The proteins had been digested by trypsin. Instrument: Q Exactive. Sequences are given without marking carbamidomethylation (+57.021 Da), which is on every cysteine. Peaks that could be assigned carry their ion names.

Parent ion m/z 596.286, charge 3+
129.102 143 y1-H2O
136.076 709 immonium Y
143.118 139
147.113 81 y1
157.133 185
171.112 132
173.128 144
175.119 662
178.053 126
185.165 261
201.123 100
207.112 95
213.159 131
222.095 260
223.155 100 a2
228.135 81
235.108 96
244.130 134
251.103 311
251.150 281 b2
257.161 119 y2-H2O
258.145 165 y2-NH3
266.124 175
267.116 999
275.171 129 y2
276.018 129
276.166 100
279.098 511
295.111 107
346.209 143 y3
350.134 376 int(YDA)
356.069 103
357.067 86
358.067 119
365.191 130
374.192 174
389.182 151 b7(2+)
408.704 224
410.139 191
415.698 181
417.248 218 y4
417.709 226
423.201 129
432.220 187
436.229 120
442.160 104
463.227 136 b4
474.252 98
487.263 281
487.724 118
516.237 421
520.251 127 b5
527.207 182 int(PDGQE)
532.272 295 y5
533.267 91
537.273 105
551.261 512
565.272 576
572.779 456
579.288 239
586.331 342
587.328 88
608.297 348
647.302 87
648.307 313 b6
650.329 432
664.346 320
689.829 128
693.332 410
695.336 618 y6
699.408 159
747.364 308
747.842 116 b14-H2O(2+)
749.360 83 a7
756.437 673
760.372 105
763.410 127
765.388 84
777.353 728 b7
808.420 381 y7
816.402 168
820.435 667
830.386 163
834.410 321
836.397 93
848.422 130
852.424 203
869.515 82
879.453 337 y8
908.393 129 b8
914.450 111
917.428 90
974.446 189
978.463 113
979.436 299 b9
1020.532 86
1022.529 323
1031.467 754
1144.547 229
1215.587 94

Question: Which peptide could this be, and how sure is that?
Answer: {"HLPDGQEMAIYDAAQK": 0.99}
Probably co-isolated: MYDYALGGSHNFAADR (3+), giving y1 175.119, b2 295.111, b3 410.139, y4 432.220, y5 579.288, y6 693.332, y7 830.386, y8 917.428, y9 974.446, y10 1031.467, y11 1144.547, y12 1215.587